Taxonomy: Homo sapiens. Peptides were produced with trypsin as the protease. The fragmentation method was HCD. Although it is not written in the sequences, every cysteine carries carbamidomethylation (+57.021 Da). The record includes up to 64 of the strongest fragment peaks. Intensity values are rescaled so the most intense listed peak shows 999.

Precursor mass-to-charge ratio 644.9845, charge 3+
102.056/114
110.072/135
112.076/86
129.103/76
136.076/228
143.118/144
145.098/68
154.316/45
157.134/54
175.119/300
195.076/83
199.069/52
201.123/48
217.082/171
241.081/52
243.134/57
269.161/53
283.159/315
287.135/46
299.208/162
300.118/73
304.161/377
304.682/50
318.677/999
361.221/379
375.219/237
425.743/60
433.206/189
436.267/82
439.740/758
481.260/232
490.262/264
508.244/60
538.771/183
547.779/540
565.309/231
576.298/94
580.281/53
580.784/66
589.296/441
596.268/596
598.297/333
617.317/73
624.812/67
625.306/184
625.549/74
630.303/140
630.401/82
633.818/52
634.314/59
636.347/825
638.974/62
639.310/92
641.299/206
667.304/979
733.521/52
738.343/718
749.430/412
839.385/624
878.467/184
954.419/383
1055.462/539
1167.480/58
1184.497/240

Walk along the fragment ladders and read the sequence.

The precursor has m/z 644.9845 and charge 3+, which gives a neutral mass of 1931.932 Da.

The y ladder begins at 19.018 (water plus a proton) and is read from the C-terminus:
y1 175.119: +156.101 = R
y2 304.161: +129.042 = E
y3 433.206: +129.045 = E
y4 596.268: +163.062 = Y
y5 667.304: +71.036 = A
y6 738.343: +71.039 = A
y7 839.385: +101.042 = T
y8 954.419: +115.034 = D
y9 1055.462: +101.043 = T
y10 1184.497: +129.035 = E
Subtracting the last y ion from MH+: 748.44 = residues not identified by this step

Stepping through the b ions from the N-terminus, beginning from a proton (1.007):
b ion 299.208: +298.201 = residues not identified by this step
b ion 436.267: +137.059 = H
b ion 565.309: +129.042 = E
b ion 636.347: +71.038 = A
b ion 749.430: +113.083 = L/I
b ion 878.467: +129.037 = E

Combined: <298.201>HEALETDTAAYEER. These steps give only the mass of each gap. Each L may be isoleucine.

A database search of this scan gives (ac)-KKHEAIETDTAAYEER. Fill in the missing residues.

- (ac)-KK: calculated 298.200, observed 298.201
The peptide's calculated mass is 1931.922 Da.

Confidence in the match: 0.99
Fragment assignments: imm. E at 102.056, imm. H at 110.072, imm. Y at 136.076, a1 at 143.118, y1 at 175.119, internal TD-H2O at 199.069, internal TD at 217.082, internal IE at 243.134, b4²⁺ at 283.159, y2-NH3 at 287.135, b2 at 299.208, y2 at 304.161, b5²⁺ at 318.677, b6²⁺ at 375.219, y3 at 433.206, b3 at 436.267, b7²⁺ at 439.740, b8-H2O²⁺ at 481.260, b8²⁺ at 490.262, b9-H2O²⁺ at 538.771, b9²⁺ at 547.779, b4 at 565.309, b10-H2O²⁺ at 589.296, y4 at 596.268, b10²⁺ at 598.297, b11-H2O²⁺ at 624.812, b11-NH3²⁺ at 625.306, b11²⁺ at 633.818, b11²⁺ 13C at 634.314, b5 at 636.347, precursor-H2O³⁺ at 638.974, precursor-NH3³⁺ at 639.310, y5 at 667.304, y6 at 738.343, b6 at 749.430, y7 at 839.385, b7 at 878.467, y8 at 954.419, y9 at 1055.462, y10-NH3 at 1167.480, y10 at 1184.497